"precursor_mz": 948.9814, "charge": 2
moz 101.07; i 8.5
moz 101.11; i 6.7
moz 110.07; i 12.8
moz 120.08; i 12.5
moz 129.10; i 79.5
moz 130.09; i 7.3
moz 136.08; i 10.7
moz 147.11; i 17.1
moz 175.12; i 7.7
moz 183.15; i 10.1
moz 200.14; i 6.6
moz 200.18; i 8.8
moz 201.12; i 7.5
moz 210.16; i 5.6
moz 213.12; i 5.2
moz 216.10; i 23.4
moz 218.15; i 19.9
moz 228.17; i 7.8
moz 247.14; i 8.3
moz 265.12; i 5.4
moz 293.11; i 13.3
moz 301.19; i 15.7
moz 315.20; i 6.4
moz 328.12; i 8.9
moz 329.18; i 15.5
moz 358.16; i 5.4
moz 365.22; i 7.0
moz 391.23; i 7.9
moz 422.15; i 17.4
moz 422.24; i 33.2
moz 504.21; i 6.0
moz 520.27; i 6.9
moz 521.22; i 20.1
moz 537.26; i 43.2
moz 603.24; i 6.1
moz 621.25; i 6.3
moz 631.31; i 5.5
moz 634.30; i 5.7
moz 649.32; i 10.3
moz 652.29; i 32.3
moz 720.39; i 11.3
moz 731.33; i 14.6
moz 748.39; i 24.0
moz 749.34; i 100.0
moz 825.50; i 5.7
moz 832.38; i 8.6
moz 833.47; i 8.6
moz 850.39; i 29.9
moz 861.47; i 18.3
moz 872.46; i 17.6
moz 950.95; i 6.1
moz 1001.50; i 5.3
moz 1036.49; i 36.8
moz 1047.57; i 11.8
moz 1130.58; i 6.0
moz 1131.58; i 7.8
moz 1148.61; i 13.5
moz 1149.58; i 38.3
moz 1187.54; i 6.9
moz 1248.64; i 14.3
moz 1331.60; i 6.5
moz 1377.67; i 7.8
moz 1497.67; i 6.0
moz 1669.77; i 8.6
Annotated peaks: {"y1+ +K": 147.11, "y2+ +A": 218.15, "y3+ +F": 365.22, "y4+ +G": 422.24, "y5+ +D": 537.26, "y6+ +N[Deamidated]": 652.29, "y7+ +P": 749.34, "y8+ +T": 850.39, "y10+ +SV": 1036.49, "y11+ +L": 1149.58, "y12+ +V": 1248.64, "b2+ +KV": 228.17, "b3+ +Y": 391.23, "b4+ +E": 520.27, "b5+ +E": 649.32, "b6+ +V": 748.39, "b7+ +L": 861.47, "b9+ +SV": 1047.57, "b10+ +T": 1148.61, "y1-H2O+": 129.10, "y1-NH3+": 130.09, "y2-H2O+": 200.14, "y2-NH3+": 201.12, "y7-H2O+": 731.33, "y8-H2O+": 832.38, "b2-H2O+": 210.16, "b5-H2O+": 631.31, "a1+": 101.11, "a2+": 200.18, "a6+": 720.39, "a7+": 833.47, "int. YE-CO": 265.12, "int. YE": 293.11, "int. PN[Deamidated]D": 328.12, "int. EEV": 358.16, "int. YEE": 422.15, "int. VYEE": 521.22, "int. PN[Deamidated]DGFA": 603.24, "imm(F)": 120.08, "imm(Y)": 136.08}
Call: KVYEEVLSVTPN[Deamidated]DGFAK (prob. 99%)
Molecular formula: C86H133N19O29
Backbone bonds with an ion: 14 of 16
From protein: Aspartyl/asparaginyl beta-hydroxylase (ASPH, Q12797)
Position in protein: 475-491
Organism: Homo sapiens
Stretches of unproven order: K1-V2, S8-V9

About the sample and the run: The sample originates from Homo sapiens. Recorded for this sample: run type: fraction series; strain: HCCLM3; material: cells; health: hepatocellular carcinoma; method: Q Exactive, data-dependent LC-MS/MS. Spectra were acquired by HCD fragmentation.